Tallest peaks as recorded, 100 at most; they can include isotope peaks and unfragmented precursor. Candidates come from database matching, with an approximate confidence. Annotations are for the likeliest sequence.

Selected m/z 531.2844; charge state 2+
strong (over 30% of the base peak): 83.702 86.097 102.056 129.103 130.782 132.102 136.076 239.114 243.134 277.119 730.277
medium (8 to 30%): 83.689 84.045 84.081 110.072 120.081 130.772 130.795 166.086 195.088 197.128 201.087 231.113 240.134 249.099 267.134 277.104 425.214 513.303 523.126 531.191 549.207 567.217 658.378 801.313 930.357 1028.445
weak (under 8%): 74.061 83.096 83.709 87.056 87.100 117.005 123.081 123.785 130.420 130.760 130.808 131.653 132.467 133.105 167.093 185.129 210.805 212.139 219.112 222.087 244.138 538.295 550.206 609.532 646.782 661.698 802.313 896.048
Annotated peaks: 74.06 = a_1 | 84.05 = imm. E-H2O | 84.08 = imm. K-NH3 | 86.10 = imm. L/I | 87.10 = imm. L/I isotope | 102.06 = imm. E | 110.07 = imm. H | 120.08 = imm. F | 166.09 = y_1 | 239.11 = b_2 | 267.13 = y_2 | 425.21 = b_4 | 538.30 = b_5
Proposed sequence: THSVIEKTF
Reliability: near certain
Explained intensity: 32%
Backbone bonds with an ion: 5 of 8
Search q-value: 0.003
From protein: Putative nuclease HARBI1 (HARBI1, Q96MB7)
Species: Homo sapiens

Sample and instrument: The origin of the sample is Homo sapiens. About 98 million thawed leukemic blasts were snap-frozen. MHC class I peptides were immunopurified and analysed by label-free LC-MS/MS on a Q Exactive HF, mostly in two technical replicates per sample. Measurement was carried out with no protease digestion. The instrument in this experiment was Q Exactive HF.